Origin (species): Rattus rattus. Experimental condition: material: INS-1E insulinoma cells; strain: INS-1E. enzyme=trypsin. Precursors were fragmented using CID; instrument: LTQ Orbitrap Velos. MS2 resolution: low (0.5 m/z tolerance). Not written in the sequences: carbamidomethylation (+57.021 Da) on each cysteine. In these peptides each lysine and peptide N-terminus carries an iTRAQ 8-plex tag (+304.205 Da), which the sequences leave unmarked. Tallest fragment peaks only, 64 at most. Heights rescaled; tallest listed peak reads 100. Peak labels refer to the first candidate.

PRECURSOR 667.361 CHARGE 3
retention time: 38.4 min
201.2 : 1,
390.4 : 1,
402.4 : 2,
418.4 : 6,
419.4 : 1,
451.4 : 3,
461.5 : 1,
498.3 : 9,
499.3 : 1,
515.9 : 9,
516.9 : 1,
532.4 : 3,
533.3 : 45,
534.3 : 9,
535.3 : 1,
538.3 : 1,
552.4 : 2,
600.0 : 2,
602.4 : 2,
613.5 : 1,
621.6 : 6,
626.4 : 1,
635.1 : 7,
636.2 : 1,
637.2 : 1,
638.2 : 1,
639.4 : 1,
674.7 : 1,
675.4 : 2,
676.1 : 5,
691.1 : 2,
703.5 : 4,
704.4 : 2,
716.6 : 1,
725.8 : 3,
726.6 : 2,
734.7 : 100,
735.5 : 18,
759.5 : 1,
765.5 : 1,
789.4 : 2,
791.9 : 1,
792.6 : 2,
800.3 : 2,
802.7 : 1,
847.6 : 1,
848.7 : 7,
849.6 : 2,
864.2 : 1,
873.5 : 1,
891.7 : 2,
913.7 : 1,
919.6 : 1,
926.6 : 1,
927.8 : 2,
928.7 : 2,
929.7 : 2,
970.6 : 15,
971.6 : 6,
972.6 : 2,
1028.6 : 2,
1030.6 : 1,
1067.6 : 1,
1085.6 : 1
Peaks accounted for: [(602.4, "y5"), (703.5, "y6 +T"), (970.6, "y9 +PAV"), (621.6, "y11++ +RD"), (734.7, "y13++ +PE"), (418.4, "b1 +L"), (533.3, "b2 +D"), (515.9, "b6++"), (419.4, "b1 isotope"), (534.3, "b2 isotope"), (704.4, "y6 isotope"), (971.6, "y9 isotope")]
Candidate sequences:
1) LDPERDPAVTAEQVR - 0.99
PTMs: only the fixed ones; Calculated mass: 1999.0641 Da; Explained intensity: 63%; Bonds covered: 6 of 14; Measured neutral mass: 1999.061 Da